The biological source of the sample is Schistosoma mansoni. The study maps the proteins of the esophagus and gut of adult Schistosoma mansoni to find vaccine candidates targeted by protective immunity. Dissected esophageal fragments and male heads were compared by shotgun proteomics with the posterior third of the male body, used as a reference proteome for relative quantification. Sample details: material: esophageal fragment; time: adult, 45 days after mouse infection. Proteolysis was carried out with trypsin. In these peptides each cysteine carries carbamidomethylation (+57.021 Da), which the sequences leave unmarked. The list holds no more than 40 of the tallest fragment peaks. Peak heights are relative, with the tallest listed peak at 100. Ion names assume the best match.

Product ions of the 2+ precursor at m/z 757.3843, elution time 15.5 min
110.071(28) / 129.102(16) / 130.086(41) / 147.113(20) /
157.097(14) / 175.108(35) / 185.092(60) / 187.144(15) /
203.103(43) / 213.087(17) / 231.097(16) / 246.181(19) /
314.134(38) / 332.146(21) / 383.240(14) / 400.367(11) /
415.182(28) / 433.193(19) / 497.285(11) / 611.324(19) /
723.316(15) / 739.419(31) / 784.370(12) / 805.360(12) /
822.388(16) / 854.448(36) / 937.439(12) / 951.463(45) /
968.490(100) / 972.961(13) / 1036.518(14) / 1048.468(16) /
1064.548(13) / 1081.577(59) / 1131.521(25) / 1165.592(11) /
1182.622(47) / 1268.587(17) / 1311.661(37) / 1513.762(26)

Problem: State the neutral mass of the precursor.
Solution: M = (m/z − 1.00728) × 2 = 1512.754 Da.

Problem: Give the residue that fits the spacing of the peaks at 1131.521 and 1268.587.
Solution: A residue mass of 137.059, that of histidine (H), matches the observed gap of 137.066.

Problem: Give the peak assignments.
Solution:
ion	m/z
y8	968.490
b2-H2O	185.092
y9	1081.577
y10	1182.622
y8-NH3	951.463
b2	203.103
y1-NH3	130.086
b3-H2O	314.134
y11	1311.661
y7	854.448
a2	175.108
y6	739.419
b4-H2O	415.182
imm. H	110.071
p	1513.762
b10	1131.521
b3	332.146
y1	147.113
b4	433.193
y5	611.324
y2	246.181
b11	1268.587
int. TE-H2O	213.087
y1-H2O	129.102
int. TE	231.097
y3	383.240
y9-NH3	1064.548
y4	497.285
y10-NH3	1165.592

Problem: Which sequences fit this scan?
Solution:
  TTETLNDKNNHVK (confident)